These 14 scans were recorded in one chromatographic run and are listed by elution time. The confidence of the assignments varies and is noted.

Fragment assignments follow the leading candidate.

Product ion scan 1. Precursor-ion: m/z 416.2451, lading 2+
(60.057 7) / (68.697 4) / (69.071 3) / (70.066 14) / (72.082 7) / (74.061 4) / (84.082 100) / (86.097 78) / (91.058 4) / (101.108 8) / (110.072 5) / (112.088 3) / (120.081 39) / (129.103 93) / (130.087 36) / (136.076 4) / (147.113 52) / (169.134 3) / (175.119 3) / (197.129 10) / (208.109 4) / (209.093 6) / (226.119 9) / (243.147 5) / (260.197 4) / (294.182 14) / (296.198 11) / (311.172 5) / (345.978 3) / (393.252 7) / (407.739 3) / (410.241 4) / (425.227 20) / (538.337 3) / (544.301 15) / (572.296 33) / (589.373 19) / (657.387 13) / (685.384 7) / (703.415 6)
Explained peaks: 70.066: P immonium | 84.082: K-17 immonium | 86.097: L/I immonium | 101.108: K immonium | 112.088: R-17 immonium | 120.081: F immonium | 129.103: y(1)-18 | 130.087: y(1)-17 | 147.113: y(1) | 260.197: y(2) | 425.227: b(4) | 544.301: a(5) | 572.296: b(5) | 657.387: a(6) | 685.384: b(6)
First choice: RPGNFIK
Match probability: 85%
Bonds covered: 3 of 6
Likely interfering peptide: KNPVVFK [z=2] - 243.147: b(2) | 294.182: y(2) | 393.252: y(3) | 538.337: b(5) | 589.373: y(5) | 703.415: y(6)

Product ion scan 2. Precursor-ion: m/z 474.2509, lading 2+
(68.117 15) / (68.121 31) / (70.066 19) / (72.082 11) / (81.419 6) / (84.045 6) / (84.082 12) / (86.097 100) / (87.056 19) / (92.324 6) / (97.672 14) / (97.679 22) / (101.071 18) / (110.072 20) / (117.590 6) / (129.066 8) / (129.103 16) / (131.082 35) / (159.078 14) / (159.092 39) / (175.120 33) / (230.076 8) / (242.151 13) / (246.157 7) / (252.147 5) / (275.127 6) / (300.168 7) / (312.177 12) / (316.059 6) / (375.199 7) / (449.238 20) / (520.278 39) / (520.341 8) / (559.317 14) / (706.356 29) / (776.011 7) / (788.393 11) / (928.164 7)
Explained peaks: 86.097: L/I immonium | 101.071: a(2) | 110.072: H immonium | 129.066: b(2) | 159.092: W immonium | 175.120: y(1) | 242.151: b(3) | 275.127: internal HH | 312.177: y(2) | 449.238: y(3) | 520.278: y(4) | 706.356: y(5)
First choice: GALWAHHR
Match probability: 99%
Bonds covered: 6 of 7

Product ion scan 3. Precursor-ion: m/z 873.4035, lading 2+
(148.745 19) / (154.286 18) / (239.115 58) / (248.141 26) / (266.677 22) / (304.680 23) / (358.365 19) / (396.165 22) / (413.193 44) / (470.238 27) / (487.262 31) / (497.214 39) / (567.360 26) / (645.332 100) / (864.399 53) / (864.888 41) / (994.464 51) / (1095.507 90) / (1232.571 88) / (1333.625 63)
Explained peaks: 239.115: internal HT | 248.141: a(2) | 396.165: b(3)-17 | 413.193: b(3) | 470.238: y(4)-17 | 487.262: y(4) | 497.214: b(4)-17 | 645.332: y(6) | 864.399: parent-18(2+) | 864.888: parent-17(2+) | 994.464: y(9) | 1095.507: y(10) | 1232.571: y(11) | 1333.625: y(12)
First choice: QFHTHTYADGTPQSR
Match probability: 90%
Bonds covered: 6 of 14

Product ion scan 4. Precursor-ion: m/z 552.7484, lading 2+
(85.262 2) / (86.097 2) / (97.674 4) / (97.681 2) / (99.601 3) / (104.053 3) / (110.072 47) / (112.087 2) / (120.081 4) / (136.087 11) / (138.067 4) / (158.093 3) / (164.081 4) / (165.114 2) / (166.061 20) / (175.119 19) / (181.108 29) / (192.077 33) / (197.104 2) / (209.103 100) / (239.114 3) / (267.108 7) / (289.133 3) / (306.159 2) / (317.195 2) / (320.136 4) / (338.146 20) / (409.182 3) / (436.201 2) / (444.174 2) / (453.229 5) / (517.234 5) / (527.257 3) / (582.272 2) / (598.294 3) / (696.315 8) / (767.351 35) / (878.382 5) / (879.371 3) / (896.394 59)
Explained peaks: 104.053: M immonium | 110.072: H immonium | 112.087: R-17 immonium | 120.081: F immonium | 158.093: y(1)-17 | 175.119: y(1) | 181.108: a(2) | 209.103: b(2) | 239.114: internal HE-28 | 267.108: internal HE | 289.133: y(2)-17 | 306.159: y(2) | 320.136: b(3)-18 | 338.146: b(3) | 409.182: b(4) | 436.201: y(3)-17 | 444.174: internal EANE | 453.229: y(3) | 517.234: y(8)(2+) | 582.272: y(4) | 696.315: y(5) | 767.351: y(6) | 878.382: y(7)-18 | 879.371: y(7)-17 | 896.394: y(7)
First choice: AHEANEFMR
Match probability: 99%
Bonds covered: 8 of 8

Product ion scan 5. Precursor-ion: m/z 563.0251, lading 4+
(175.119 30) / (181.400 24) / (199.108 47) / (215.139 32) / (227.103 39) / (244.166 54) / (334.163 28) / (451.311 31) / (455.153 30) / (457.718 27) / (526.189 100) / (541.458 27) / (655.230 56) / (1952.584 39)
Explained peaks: 199.108: internal PT | 227.103: internal EP | 244.166: y(2) | 455.153: b(4) | 526.189: b(5) | 655.230: b(6)
First choice: HSDDAEPEFEPPKKPTEAPK
Match probability: 60%

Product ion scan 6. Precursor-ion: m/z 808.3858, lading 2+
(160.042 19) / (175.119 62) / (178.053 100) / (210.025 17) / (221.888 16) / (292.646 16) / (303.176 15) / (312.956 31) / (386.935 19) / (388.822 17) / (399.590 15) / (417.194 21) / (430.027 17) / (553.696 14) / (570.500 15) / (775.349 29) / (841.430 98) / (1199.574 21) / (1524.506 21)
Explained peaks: 175.119: y(1) | 303.176: y(2) | 417.194: b(3) | 775.349: b(6) | 841.430: y(7) | 1199.574: y(10)
First choice: EMRQTEPPAWSQR
Match probability: 90%
Bonds covered: 4 of 12

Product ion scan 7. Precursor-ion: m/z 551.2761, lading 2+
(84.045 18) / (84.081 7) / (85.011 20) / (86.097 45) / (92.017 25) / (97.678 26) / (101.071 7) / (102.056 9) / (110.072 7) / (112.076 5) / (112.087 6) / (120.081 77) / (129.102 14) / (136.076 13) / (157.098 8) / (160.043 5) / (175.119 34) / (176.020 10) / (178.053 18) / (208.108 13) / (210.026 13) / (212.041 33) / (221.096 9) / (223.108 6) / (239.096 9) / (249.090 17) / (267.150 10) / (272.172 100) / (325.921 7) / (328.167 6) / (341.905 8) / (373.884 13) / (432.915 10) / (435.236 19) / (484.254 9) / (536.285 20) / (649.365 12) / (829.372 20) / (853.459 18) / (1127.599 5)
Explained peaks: 86.097: L/I immonium | 112.087: R-17 immonium | 120.081: F immonium | 136.076: Y immonium | 175.119: y(1) | 221.096: a(2) | 249.090: b(2) | 435.236: y(3) | 536.285: y(4) | 649.365: y(5) | 853.459: y(7)
First choice: M[Oxidation]TGFLTPYR
Match probability: 98%
Bonds covered: 5 of 8

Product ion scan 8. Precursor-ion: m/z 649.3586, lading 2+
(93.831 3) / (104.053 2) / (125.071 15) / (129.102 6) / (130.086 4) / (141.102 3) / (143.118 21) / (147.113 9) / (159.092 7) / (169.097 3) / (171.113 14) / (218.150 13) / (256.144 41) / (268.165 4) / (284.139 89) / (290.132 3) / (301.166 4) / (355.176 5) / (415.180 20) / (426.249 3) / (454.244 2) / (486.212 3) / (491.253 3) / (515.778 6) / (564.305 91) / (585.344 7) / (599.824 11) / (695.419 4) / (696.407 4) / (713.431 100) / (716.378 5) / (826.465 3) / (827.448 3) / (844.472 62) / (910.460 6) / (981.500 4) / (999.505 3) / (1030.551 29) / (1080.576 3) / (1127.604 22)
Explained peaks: 104.053: M immonium | 129.102: y(1)-18 | 130.086: y(1)-17 | 141.102: internal AP-28 | 143.118: a(2) | 147.113: y(1) | 159.092: W immonium | 169.097: internal AP | 171.113: b(2) | 218.150: y(2) | 256.144: internal PW-28 | 268.165: b(3) | 284.139: internal PW | 355.176: internal APW | 415.180: internal PWM | 426.249: a(4) | 454.244: b(4) | 515.778: y(8)(2+) | 564.305: y(9)(2+) | 599.824: y(10)(2+) | 695.419: y(6)-18 | 696.407: y(6)-17 | 713.431: y(6) | 826.465: y(7)-18 | 827.448: y(7)-17 | 844.472: y(7) | 1030.551: y(8) | 1080.576: b(9) | 1127.604: y(9)
First choice: VAPWMPLREAK
Match probability: 99%
Bonds covered: 7 of 10

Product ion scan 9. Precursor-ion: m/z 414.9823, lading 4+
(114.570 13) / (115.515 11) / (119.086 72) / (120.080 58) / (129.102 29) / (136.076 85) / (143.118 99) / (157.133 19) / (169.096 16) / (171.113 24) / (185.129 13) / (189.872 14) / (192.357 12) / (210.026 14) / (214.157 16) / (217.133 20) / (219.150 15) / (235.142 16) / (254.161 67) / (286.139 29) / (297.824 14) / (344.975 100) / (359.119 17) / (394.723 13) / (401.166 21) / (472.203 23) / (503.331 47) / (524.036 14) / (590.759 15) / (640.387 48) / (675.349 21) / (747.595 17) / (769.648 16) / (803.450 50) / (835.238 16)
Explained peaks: 129.102: y(1)-18 | 136.076: Y immonium | 286.139: internal DGL | 401.166: internal DGLD | 503.331: y(4) | 640.387: y(5) | 803.450: y(6)
First choice: VDGLDALAVYHTVRK
Match probability: 60%

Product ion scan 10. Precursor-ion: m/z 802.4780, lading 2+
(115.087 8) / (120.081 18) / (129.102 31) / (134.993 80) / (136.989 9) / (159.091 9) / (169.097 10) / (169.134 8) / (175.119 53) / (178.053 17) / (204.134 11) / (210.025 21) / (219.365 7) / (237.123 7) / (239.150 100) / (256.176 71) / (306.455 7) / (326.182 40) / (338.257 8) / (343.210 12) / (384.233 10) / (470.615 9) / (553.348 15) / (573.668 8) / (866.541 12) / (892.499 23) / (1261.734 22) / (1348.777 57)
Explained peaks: 120.081: F immonium | 169.097: internal PA | 175.119: y(1) | 239.150: b(2)-17 | 256.176: b(2) | 326.182: y(3)-17 | 343.210: y(3) | 553.348: y(5) | 866.541: y(8) | 1261.734: b(11) | 1348.777: y(12)
First choice: VRPTHFLSLPLPAR
Match probability: 90%
Bonds covered: 5 of 13

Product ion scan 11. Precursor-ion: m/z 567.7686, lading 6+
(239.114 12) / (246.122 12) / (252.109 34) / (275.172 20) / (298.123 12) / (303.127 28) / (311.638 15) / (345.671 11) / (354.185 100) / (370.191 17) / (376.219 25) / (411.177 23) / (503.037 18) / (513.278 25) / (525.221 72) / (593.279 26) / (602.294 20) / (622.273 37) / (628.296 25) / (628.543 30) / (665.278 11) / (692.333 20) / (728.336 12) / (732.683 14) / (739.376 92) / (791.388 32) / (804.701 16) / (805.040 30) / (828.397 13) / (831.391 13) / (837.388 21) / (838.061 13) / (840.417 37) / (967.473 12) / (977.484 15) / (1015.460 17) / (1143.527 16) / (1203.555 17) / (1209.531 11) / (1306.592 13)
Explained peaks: 239.114: internal HT | 246.122: a(2) | 252.109: internal HN | 275.172: y(3) | 303.127: b(5)-17(2+) | 311.638: b(5)(2+) | 370.191: y(7)(2+) | 376.219: y(4) | 411.177: b(3) | 513.278: y(5) | 525.221: b(4) | 593.279: y(11)-18(2+) | 602.294: y(11)(2+) | 622.273: b(5) | 739.376: y(7) | 804.701: y(20)(3+) | 805.040: y(20)(3+) iso1 | 831.391: b(14)-18(2+) | 840.417: y(8) | 977.484: y(9) | 1203.555: y(11)
First choice: SWHNPLSAPSMWEREVQYPEHTPEHTGAK
Match probability: 90%
Bonds covered: 11 of 28

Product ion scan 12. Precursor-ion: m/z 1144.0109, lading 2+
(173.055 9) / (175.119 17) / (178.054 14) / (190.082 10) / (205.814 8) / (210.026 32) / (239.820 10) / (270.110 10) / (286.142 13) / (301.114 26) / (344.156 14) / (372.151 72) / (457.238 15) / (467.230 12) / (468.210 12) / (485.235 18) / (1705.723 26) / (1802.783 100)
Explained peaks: 173.055: b(2) | 175.119: y(1) | 301.114: b(3) | 344.156: a(4) | 372.151: b(4) | 457.238: a(5) | 467.230: b(5)-18 | 468.210: b(5)-17 | 485.235: b(5) | 1705.723: y(14) | 1802.783: y(15)
First choice: GDQALPPPQMC[Carbamidomethyl]SALQEEMER
Match probability: 90%
Bonds covered: 6 of 19

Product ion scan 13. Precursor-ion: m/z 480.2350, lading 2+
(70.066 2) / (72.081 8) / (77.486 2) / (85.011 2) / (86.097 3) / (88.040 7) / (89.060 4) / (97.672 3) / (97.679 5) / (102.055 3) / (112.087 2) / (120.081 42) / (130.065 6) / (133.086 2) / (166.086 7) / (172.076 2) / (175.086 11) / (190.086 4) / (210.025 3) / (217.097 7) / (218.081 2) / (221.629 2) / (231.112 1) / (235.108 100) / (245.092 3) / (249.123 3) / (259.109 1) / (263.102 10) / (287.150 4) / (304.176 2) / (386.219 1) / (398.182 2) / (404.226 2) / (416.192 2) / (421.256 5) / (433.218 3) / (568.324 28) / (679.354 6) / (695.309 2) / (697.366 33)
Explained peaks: 72.081: V immonium | 88.040: a(1) | 102.055: E immonium | 112.087: R-17 immonium | 120.081: F immonium | 166.086: y(1) | 235.108: a(2) | 245.092: b(2)-18 | 263.102: b(2) | 304.176: internal FR | 404.226: y(3)-17 | 421.256: y(3) | 433.218: internal EFR | 568.324: y(4) | 679.354: y(5)-18 | 695.309: b(5) | 697.366: y(5)
First choice: DFEFRVF
Match probability: 99%
Bonds covered: 5 of 6

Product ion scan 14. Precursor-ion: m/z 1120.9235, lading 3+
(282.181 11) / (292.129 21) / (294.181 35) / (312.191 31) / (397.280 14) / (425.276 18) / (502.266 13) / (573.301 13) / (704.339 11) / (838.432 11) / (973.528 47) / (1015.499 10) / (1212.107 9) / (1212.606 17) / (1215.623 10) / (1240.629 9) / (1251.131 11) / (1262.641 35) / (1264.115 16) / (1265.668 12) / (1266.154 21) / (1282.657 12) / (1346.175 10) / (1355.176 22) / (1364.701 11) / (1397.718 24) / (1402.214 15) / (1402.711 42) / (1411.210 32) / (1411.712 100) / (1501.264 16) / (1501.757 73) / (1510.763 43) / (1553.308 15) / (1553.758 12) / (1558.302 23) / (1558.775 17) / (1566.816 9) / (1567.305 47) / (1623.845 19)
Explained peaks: 282.181: internal API | 292.129: b(3) | 294.181: internal LPT-18 | 312.191: internal LPT | 425.276: y(4)-18 | 502.266: b(5) | 573.301: b(6) | 704.339: b(7) | 973.528: b(9) | 1212.107: b(23)(2+) | 1212.606: b(23)(2+) iso1 | 1262.641: b(24)(2+) | 1282.657: b(12) | 1346.175: b(26)-17(2+) | 1402.214: b(27)-18(2+) | 1402.711: b(27)-17(2+) | 1411.210: b(27)(2+) | 1411.712: b(13) | 1501.264: b(29)-18(2+) | 1501.757: b(29)-17(2+) | 1558.302: b(30)-17(2+) | 1566.816: b(30)(2+)
First choice: YGAPIAMLRPPDENLTSSATSLHTPSLPTLIP
Match probability: 90%
Bonds covered: 11 of 31

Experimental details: Species listed for the study: Leishmania tarentolae and Trypanosoma cruzi cruzi. Cleaved with trypsin. The fragmentation method was HCD, and the measurements were made on Q Exactive.